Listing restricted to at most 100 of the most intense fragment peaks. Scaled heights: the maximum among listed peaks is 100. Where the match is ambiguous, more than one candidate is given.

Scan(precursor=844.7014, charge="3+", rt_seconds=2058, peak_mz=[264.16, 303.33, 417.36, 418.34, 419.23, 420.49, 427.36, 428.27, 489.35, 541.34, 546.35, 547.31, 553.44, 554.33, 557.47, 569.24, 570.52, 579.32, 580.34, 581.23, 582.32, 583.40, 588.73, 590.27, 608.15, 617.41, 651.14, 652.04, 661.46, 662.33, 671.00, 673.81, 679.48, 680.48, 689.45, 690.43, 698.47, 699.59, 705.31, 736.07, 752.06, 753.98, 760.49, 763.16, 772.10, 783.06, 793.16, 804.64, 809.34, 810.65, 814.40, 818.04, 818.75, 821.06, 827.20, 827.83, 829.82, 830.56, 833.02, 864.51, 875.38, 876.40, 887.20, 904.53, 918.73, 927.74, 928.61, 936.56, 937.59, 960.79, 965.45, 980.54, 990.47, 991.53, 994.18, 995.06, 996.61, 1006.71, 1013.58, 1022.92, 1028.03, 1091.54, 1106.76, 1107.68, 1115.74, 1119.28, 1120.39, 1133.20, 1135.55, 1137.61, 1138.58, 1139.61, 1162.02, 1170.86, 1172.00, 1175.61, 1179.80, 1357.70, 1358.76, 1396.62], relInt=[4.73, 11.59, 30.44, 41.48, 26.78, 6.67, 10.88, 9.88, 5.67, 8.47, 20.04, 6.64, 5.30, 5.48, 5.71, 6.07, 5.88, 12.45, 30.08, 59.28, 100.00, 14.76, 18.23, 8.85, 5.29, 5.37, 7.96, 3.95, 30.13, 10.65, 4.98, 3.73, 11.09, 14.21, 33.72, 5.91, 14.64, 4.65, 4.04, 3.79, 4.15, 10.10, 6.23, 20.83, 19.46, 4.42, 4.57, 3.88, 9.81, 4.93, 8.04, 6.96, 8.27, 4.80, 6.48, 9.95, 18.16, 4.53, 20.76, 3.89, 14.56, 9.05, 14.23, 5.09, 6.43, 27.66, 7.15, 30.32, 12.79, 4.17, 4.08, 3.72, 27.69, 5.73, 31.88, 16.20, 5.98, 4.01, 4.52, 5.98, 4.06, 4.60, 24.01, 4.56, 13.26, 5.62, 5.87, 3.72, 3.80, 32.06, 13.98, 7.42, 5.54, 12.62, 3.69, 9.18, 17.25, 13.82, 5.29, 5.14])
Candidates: {"GHGMTGTFDGTLGYFDDVDGWQR": "99%"}
PTMs: none
Error: +0.5 ppm
Intensity explained: 45%
Cleavages seen: 13 of 22
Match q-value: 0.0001
Residues the ladder does not order: G1-G6, T7-D9, G10-T11, G13-Y14
Interpreted peaks: 303.33 y2; 489.35 y3; 541.34 b6; 546.35 y4; 547.31 y4 13C; 579.32 b12-H2O++; 588.73 b12++; 661.46 y5; 662.33 y5 13C; 679.48 y11++; 689.45 b14-H2O++; 698.47 b14++; 736.07 y12++; 760.49 y6; 763.16 b15-H2O++; 772.10 b15++; 829.82 b16++; 875.38 y7; 876.40 y7 13C; 887.20 b17++; 904.53 b9; 927.74 b18-H2O++; 936.56 b18++; 990.47 y8; 991.53 y8 13C; 994.18 b19++; 996.61 y17++; 1106.76 b21-H2O++; 1115.74 b21++; 1137.61 y9; 1138.58 y9 13C; 1175.61 b12; 1179.80 b22++; 1357.70 y11; 1358.76 y11 13C

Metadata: This sample is of Eubacterium limosum origin. Sample details: strain: ATCC 8486; genome: CP019962.1; material: cells; treatment: gamma-butyrobetaine as growth substrate; dose: 50 mM; medium: defined anaerobic low salt medium. Proteins were subjected to digestion with trypsin. Measured on Orbitrap Fusion. Fragments were measured at unit resolution, so match them within 0.5 m/z.